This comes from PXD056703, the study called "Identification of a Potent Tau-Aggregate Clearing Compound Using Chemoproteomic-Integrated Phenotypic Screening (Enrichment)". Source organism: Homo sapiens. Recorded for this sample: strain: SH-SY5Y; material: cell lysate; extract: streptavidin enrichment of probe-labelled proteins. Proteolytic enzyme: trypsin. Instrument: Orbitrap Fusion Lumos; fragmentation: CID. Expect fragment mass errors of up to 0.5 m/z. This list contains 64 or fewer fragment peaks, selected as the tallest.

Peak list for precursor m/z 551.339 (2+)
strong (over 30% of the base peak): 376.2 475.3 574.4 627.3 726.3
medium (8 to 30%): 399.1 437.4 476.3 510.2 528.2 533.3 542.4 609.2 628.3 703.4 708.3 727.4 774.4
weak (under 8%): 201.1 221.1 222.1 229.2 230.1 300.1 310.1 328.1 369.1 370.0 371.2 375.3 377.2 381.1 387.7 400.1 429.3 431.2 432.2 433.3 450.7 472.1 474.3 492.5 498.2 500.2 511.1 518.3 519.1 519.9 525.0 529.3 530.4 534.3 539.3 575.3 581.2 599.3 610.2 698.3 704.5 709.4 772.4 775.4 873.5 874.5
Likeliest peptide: EVVAEVVK(tmt)
Est. probability: 0.99
Not ruled out: none in contention
Share of listed intensity explained: 89% | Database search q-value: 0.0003 | Species: Homo sapiens | Neutral mass: 1100.663 Da
Marked peaks: [(201.1, "a2"), (229.2, "b2"), (300.1, "a3"), (310.1, "b3-H2O"), (328.1, "b3"), (371.2, "a4"), (376.2, "y1"), (377.2, "y1 M+1"), (381.1, "b4-H2O"), (387.7, "y5^2"), (399.1, "b4"), (400.1, "b4 M+1"), (437.4, "y6^2"), (475.3, "y2"), (476.3, "y2 M+1"), (510.2, "b5-H2O"), (511.1, "b5-H2O M+1"), (528.2, "b5"), (529.3, "b5 M+1"), (542.4, "precursor-H2O^2"), (574.4, "y3"), (575.3, "y3 M+1"), (599.3, "a6"), (609.2, "b6-H2O"), (610.2, "b6-H2O M+1"), (627.3, "b6"), (628.3, "b6 M+1"), (703.4, "y4"), (704.5, "y4 M+1"), (708.3, "b7-H2O"), (709.4, "b7-H2O M+1"), (726.3, "b7"), (727.4, "b7 M+1"), (774.4, "y5"), (775.4, "y5 M+1"), (873.5, "y6"), (874.5, "y6 M+1")]